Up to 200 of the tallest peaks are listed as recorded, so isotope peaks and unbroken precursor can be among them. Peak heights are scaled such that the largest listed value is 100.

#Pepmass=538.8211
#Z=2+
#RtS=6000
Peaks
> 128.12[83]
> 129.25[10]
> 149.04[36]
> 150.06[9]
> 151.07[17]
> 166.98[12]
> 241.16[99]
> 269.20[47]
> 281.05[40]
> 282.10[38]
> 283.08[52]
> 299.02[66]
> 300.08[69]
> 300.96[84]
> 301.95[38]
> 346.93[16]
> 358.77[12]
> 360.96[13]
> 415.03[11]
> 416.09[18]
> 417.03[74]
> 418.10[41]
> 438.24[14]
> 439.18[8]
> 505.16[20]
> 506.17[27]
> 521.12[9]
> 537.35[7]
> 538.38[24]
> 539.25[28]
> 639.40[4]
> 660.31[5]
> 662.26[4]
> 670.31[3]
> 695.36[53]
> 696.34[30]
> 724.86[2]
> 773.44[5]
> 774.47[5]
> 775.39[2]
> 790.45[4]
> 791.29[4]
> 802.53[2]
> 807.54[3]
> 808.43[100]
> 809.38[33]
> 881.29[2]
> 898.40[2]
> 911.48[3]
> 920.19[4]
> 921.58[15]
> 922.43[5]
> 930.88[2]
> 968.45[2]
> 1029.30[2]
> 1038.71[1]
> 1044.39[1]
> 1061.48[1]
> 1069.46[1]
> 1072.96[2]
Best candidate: [+42.0106]-LLIGTVYQK [favoured]
Peak labels: 438.24 [y3], 695.36 [y6], 808.43 [y7], 921.58 [y8], 269.20 [b2], 639.40 [b6], 802.53 [b7], 790.45 [y7-18], 128.12 [a1], 241.16 [a2], 774.47 [a7], 696.34 [y6 M+1], 809.38 [y7 M+1], 922.43 [y8 M+1]

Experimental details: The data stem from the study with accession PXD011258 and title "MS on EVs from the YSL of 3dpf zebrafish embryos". Species of origin: Danio rerio. Sample details: material: extracellular vesicles. Cleavage enzyme: trypsin. Note that the data were acquired on LTQ Orbitrap with HCD fragmentation. Low-resolution MS/MS; allow 0.5 m/z on fragment masses.